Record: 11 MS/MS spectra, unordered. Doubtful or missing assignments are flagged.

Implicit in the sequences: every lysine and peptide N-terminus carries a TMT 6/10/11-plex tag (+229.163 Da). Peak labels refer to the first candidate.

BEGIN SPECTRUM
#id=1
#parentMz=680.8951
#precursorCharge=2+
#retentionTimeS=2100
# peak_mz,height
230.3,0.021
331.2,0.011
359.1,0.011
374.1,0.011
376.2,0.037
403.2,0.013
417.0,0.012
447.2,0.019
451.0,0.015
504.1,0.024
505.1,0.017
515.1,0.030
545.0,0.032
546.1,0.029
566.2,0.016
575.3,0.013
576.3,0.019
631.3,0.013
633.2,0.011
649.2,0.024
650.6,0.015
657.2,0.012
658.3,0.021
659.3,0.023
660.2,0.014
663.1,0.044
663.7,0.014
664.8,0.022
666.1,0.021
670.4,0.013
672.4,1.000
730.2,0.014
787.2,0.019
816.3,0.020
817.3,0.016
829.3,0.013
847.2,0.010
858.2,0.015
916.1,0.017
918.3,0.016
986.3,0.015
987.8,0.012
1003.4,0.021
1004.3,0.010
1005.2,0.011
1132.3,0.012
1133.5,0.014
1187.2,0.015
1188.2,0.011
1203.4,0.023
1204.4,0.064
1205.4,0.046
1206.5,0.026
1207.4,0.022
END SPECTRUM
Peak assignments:
y1	376.2
y3	504.1
y6	816.3
b3	545.0
b4	658.3
Rank 1: EGEIQAGAK, 0.70; none of these, 0.30
Neutral mass: 1359.776 Da

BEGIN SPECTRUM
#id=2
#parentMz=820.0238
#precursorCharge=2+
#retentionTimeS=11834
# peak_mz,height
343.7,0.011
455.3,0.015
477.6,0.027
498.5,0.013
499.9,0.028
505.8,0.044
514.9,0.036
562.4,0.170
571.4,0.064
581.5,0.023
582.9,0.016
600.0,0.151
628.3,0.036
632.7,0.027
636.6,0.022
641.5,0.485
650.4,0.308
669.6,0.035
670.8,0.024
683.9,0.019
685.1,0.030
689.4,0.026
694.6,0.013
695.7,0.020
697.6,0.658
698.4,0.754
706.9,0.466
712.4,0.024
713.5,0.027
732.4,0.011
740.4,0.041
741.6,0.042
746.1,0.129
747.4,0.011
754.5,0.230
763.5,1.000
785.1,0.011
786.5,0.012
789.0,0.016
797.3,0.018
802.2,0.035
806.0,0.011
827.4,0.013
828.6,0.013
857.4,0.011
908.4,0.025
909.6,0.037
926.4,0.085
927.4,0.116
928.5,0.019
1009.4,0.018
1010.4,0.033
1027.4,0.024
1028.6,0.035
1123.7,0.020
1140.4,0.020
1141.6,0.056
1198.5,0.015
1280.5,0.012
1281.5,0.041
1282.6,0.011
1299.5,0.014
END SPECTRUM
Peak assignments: no assignments
Rank 1: unidentified
Neutral mass: 1638.033 Da

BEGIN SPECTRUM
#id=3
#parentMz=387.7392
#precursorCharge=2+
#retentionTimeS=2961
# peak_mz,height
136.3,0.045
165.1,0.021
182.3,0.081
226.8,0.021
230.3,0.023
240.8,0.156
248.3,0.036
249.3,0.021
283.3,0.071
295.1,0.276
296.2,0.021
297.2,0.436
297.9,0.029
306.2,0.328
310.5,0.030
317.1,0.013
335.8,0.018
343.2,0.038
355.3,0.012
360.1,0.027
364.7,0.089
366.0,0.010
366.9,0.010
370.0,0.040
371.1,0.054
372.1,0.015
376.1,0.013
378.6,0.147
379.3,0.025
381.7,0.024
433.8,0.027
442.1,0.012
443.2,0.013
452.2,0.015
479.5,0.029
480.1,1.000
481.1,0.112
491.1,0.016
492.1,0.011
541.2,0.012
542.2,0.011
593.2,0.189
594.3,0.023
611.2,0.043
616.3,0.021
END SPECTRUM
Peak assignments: no assignments
Rank 1: no confident match
Neutral mass: 773.464 Da

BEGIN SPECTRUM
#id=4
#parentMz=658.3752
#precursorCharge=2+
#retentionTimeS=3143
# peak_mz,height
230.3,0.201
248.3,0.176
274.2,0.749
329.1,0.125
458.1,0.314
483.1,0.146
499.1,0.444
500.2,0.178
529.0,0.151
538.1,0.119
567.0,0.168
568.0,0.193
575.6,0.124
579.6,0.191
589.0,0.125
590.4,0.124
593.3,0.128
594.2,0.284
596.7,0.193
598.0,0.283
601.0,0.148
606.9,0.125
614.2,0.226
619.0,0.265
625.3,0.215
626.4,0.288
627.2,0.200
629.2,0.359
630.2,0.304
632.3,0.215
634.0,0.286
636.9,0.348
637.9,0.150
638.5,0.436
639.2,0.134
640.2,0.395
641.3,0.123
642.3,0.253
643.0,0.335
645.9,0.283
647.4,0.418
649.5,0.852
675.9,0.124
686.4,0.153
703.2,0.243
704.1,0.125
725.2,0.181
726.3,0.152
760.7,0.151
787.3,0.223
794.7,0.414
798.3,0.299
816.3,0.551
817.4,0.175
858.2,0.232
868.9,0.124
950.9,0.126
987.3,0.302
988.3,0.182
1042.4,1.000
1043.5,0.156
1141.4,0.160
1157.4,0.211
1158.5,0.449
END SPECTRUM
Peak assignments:
y2	274.2
y4	500.2
y7	787.3
y8	858.2
y9	987.3
b1	329.1
b2	458.1
b5	703.2
b6	816.3
b8	1042.4
b9	1141.4
y4-NH3	483.1
b6-H2O	798.3
p-H2O++	649.5
b5 isotope	704.1
b6 isotope	817.4
y9 isotope	988.3
b8 isotope	1043.5
Rank 1: VEASSLPEVR, 0.70; none of these, 0.30
Neutral mass: 1314.736 Da

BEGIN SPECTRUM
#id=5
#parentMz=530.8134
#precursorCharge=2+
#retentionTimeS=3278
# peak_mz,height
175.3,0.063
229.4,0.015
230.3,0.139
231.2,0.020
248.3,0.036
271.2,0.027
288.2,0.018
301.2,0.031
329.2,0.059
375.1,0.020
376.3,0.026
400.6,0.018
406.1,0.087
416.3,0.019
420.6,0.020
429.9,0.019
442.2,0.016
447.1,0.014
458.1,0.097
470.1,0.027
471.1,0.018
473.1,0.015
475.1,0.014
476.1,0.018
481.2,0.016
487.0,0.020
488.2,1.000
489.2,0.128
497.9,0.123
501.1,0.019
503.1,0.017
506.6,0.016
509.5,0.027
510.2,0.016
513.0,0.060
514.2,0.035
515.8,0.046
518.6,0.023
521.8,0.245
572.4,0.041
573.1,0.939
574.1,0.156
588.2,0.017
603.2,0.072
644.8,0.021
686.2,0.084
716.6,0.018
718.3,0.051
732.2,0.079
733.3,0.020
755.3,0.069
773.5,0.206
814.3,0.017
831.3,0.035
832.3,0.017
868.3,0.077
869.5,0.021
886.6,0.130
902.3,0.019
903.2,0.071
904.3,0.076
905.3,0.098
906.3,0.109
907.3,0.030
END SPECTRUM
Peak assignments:
y4	488.2
y5	603.2
y6	732.2
b1	329.2
b2	458.1
b3	573.1
b4	686.2
b5	773.5
b6	886.6
y4-H2O	470.1
b5-H2O	755.3
b6-H2O	868.3
a1	301.2
p-H2O++	521.8
y4 isotope	489.2
b3 isotope	574.1
y6 isotope	733.3
b6-H2O isotope	869.5
Rank 1: VEDLSLR, 0.90
PTMs: only the fixed ones | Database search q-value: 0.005 | Neutral mass: 1059.612 Da

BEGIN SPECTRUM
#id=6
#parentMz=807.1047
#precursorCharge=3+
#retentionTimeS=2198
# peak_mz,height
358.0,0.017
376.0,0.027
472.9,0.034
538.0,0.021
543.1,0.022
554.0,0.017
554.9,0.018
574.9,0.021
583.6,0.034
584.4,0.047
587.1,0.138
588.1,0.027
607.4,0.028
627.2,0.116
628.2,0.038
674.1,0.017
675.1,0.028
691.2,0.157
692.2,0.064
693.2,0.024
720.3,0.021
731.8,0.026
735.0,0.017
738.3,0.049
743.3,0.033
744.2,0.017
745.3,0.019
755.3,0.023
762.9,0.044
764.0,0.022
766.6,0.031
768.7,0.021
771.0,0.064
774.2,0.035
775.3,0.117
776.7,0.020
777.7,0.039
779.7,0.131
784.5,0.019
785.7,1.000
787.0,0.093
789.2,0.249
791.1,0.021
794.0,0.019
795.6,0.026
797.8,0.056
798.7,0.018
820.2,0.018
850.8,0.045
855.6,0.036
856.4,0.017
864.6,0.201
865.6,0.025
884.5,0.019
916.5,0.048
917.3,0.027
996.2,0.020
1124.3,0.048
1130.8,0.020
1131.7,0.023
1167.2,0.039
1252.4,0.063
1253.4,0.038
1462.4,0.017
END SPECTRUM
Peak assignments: no assignments
Rank 1: no reliable match
Neutral mass: 2418.292 Da

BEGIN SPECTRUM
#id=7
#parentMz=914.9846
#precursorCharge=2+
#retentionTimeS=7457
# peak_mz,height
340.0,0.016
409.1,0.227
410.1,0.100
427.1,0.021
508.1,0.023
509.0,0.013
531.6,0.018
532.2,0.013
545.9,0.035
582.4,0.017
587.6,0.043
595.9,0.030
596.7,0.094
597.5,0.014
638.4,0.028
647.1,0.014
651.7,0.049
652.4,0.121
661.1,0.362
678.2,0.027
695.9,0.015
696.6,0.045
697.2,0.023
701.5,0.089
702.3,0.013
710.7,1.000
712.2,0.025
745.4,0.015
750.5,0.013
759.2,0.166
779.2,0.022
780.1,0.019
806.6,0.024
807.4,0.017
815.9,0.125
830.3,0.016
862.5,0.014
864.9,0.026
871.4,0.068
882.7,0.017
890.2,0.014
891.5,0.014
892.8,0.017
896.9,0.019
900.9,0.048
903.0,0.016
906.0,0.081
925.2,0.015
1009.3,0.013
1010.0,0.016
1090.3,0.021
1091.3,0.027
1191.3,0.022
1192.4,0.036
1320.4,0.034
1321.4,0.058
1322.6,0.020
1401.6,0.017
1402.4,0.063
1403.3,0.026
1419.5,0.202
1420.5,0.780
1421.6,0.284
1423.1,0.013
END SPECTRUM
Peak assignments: no assignments
Rank 1: unidentified
Neutral mass: 1827.955 Da

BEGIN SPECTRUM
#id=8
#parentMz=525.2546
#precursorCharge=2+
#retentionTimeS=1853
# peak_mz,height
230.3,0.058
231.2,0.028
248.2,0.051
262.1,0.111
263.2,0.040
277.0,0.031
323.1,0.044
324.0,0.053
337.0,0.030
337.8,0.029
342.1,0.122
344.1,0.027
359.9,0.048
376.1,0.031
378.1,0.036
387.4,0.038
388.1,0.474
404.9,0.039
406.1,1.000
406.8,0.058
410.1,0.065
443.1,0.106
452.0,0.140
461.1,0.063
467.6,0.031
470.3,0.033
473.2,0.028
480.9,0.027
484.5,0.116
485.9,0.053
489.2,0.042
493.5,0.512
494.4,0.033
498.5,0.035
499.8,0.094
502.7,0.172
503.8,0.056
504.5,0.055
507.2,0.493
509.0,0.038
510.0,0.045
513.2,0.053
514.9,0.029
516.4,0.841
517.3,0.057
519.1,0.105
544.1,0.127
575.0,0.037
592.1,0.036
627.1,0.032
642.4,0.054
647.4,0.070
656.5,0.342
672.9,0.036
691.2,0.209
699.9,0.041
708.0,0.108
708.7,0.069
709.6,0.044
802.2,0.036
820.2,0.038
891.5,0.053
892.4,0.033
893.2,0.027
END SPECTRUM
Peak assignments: no assignments
Rank 1: unassigned
Neutral mass: 1048.495 Da

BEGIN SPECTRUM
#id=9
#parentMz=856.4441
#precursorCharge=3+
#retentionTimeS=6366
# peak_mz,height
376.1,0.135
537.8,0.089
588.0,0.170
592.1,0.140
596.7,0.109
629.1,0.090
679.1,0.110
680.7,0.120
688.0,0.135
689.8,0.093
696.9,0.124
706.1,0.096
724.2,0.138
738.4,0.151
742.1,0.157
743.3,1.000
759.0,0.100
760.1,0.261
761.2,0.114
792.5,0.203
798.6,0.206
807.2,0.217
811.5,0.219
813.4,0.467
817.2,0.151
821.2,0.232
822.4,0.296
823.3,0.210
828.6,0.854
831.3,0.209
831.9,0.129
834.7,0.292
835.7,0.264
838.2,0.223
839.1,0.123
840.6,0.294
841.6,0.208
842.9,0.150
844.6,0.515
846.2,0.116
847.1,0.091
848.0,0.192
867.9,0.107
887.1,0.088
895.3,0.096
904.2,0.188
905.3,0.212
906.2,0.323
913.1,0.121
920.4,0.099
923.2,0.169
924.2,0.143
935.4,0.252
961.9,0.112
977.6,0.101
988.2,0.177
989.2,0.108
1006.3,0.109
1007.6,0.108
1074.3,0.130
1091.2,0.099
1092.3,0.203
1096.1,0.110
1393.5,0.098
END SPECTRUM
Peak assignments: no assignments
Rank 1: no reliable match
Neutral mass: 2566.310 Da

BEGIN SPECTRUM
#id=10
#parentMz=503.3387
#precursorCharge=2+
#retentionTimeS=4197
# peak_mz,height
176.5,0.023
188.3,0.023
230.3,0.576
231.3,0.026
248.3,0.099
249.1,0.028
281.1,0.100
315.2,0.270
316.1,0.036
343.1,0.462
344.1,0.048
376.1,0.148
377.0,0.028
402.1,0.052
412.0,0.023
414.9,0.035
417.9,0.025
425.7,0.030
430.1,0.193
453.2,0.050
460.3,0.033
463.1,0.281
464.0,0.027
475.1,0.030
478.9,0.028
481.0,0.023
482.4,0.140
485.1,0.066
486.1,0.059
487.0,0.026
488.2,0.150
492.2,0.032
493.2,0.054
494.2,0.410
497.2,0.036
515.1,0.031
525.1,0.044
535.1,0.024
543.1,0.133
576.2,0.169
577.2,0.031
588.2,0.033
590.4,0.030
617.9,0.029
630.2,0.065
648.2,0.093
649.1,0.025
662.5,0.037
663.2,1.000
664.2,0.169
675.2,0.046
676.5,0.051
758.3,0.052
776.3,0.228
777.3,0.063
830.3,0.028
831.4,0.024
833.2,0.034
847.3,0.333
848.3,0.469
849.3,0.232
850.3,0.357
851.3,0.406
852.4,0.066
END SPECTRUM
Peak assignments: no assignments
Rank 1: unknown
Neutral mass: 1004.663 Da

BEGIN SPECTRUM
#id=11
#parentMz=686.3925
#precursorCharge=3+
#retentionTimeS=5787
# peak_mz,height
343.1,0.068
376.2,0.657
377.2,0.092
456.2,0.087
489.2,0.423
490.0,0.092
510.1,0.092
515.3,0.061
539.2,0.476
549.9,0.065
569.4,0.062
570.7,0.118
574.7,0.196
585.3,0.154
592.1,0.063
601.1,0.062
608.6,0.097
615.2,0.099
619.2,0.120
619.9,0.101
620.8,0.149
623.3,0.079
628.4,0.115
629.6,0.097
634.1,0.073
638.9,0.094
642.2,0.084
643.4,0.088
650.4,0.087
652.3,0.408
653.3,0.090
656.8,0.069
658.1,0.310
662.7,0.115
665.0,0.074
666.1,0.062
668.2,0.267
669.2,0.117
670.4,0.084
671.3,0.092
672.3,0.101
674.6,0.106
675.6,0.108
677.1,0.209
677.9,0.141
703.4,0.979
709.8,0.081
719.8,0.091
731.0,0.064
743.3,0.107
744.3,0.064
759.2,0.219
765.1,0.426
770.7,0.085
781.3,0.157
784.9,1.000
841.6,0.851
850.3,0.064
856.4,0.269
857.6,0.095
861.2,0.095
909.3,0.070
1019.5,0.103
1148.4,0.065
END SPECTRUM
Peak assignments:
y1	376.2
y2	489.2
y3	652.3
y4	781.3
y5	909.3
y7++	601.1
y8++	658.1
b1	343.1
b5	743.3
b6	856.4
b7	1019.5
b8++	574.7
b9++	638.9
b10++	703.4
b11++	784.9
b12++	841.6
a3	515.3
y1 isotope	377.2
y2 isotope	490.0
y3 isotope	653.3
b5 isotope	744.3
Rank 1: LSLAEIYEQEYIK, 0.95
PTMs: only the fixed ones | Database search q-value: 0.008 | Neutral mass: 2056.156 Da

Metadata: The sample was obtained from Homo sapiens. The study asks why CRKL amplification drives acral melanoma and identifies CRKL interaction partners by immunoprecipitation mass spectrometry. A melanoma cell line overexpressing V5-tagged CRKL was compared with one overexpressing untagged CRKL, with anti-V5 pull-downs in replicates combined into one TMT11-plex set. The sample: strain: WM3918; material: melanoma cells; genotype: CRKL overexpression; extract: anti-V5 immunoprecipitation; multiplexed groups: V5-tagged CRKL bait (6 replicates) and untagged CRKL control (5 replicates). The digest was prepared with trypsin. Acquired on Orbitrap Fusion Lumos with CID. Fragment tolerance: 0.5 m/z.